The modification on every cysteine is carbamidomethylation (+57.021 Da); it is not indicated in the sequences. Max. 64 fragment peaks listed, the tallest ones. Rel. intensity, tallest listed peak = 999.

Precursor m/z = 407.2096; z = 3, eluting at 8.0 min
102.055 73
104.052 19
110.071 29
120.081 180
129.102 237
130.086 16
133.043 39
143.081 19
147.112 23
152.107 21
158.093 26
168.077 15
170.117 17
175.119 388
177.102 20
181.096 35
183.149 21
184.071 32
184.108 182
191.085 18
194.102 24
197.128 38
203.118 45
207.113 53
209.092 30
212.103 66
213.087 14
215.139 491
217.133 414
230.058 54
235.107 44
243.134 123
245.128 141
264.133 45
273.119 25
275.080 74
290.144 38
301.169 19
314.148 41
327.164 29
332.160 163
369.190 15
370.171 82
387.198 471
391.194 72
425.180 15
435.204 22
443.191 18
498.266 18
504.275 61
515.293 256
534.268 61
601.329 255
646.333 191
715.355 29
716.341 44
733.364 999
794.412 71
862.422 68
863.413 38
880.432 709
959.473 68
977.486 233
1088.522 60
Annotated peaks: 175.119 y1 | 290.144 y2 | 387.198 y3 | 194.102 y3 2+ | 515.293 y4 | 646.333 y5 | 733.364 y6 | 880.432 y7 | 977.486 y8 | 243.134 b2 | 158.093 y1-NH3 | 273.119 y2-NH3 | 369.190 y3-H2O | 370.171 y3-NH3 | 498.266 y4-NH3 | 715.355 y6-H2O | 716.341 y6-NH3 | 862.422 y7-H2O | 863.413 y7-NH3 | 959.473 y8-H2O | 1088.522 y9-H2O | 215.139 a2 | 207.113 internal-FS-CO | 213.087 internal-PD | 217.133 internal-PF-CO | 235.107 internal-FS | 245.128 internal-PF | 314.148 internal-PFS-H2O | 332.160 internal-PFS | 102.055 imm. E | 104.052 imm. M | 120.081 imm. F
Likeliest peptide: LEPFSMKPDR, 0.99
Mods: none
Calculated monoisotopic mass: 1218.6067 Da
Error: +0.2 ppm
Matched intensity: 77%
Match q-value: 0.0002
Order not shown by the fragments: L1-E2

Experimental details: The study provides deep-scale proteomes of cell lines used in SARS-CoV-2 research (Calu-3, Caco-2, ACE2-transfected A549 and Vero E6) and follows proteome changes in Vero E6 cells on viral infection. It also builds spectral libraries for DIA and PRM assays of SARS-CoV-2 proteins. Cleaved with trypsin. Measurements were performed with Orbitrap Fusion Lumos as the instrument.